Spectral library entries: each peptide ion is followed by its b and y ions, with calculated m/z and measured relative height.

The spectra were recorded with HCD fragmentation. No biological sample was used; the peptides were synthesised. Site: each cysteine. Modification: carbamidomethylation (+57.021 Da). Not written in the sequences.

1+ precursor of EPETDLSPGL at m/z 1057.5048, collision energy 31
(189.123,5) (y2)
(227.103,21) (b2)
(286.176,100) (y3)
(356.145,5) (b3)
(373.208,59) (y4)
(457.193,12) (b4)
(572.220,20) (b5)
(685.304,50) (b6)
(772.336,53) (b7)

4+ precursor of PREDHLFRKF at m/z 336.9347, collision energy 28
(127.584,4) (b2^2)
(166.086,35) (y1)
(192.106,6) (b3^2)
(212.435,8) (b5^3)
(249.619,52) (b4^2)
(254.161,38) (b2)
(283.169,38) (y6^3)
(294.181,8) (y2)
(299.179,21) (y4^2)
(318.148,77) (b5^2)
(321.512,23) (y7^3)
(351.186,33) (b8^3)
(355.721,62) (y5^2)
(374.690,10) (b6^2)
(383.204,21) (b3)
(393.884,65) (b9^3)
(416.560,33) (y9^3)
(424.250,46) (y6^2)
(448.225,4) (b7^2)
(450.282,54) (y3)
(481.764,6) (y7^2)
(498.231,100) (b4)
(526.275,4) (b8^2)
(546.285,4) (y8^2)
(597.351,73) (y4)
(635.290,29) (b5)
(710.435,25) (y5)

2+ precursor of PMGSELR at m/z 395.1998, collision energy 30
(175.119,21) (y1)
(229.101,7) (b2)
(286.122,2) (b3)
(288.203,20) (y2)
(417.246,2) (y3)
(504.278,6) (y4)
(561.299,90) (y5)
(692.340,100) (y6)

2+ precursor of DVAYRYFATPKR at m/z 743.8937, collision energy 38
(175.119,100) (y1)
(215.103,47) (b2)
(286.140,31) (b3)
(303.214,2) (y2)
(400.267,19) (y3)
(449.203,4) (b4)
(501.314,8) (y4)
(519.796,5) (y8^2)
(572.352,14) (y5)
(601.327,3) (y9^2)
(605.304,13) (b5)
(636.846,7) (y10^2)
(686.380,60) (y11^2)
(719.420,21) (y6)
(768.367,4) (b6)
(882.483,36) (y7)
(915.436,5) (b7)
(986.473,9) (b8)
(1087.521,14) (b9)
(1312.668,15) (b11)